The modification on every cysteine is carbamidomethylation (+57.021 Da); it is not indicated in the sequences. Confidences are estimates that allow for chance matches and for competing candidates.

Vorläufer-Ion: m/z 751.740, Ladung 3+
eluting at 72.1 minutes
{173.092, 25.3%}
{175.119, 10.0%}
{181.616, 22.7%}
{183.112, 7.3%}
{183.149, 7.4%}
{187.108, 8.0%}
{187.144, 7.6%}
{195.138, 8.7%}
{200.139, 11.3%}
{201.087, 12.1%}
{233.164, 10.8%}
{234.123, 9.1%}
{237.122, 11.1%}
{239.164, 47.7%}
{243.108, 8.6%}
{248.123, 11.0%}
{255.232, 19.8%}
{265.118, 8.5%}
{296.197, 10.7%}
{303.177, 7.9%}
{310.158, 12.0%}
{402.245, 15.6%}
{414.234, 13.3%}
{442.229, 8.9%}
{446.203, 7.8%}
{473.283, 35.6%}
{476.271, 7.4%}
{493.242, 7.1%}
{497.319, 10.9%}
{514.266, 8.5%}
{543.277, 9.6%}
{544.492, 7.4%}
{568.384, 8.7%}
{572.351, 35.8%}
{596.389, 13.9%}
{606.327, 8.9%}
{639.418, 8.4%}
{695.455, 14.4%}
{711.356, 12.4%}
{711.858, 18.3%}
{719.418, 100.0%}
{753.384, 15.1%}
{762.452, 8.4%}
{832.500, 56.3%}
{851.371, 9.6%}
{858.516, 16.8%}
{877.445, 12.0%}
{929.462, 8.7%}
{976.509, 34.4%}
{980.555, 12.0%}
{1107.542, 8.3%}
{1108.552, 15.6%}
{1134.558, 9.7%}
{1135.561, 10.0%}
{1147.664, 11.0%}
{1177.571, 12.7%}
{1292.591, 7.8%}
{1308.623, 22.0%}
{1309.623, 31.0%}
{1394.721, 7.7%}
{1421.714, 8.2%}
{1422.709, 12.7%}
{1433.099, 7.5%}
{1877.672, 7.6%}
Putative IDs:
1. IVREYESVMSNLIFVAVAGR | firm
Protein match: Bifunctional phosphoribosylaminoimidazole carboxylase/phosphoribosylaminoimidazole succinocarboxamide synthetase (Paics, Q9I7S8) | Protein positions: 315-334 | Residues whose order the peaks leave open: I1-S7, S10-N11, A18-G19
Peak labels:
175.119: y1
303.177: y3
402.245: y4
446.203: int MSNL
473.283: y5
572.351: y6
711.356: b12^2
711.858: b12^2 iso1
719.418: y7
832.500: y8
877.445: b7
976.509: b8
1107.542: b9
1308.623: b11
1309.623: b11 iso1
1421.714: b12
1422.709: b12 iso1

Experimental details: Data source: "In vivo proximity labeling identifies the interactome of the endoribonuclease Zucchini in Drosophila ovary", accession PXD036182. The sample originates from Drosophila melanogaster. Experimental condition: material: ovary; extract: streptavidin-enriched biotinylated peptides. Protein digestion was performed with trypsin. Fragmentation was carried out by HCD, with Orbitrap Eclipse as the instrument.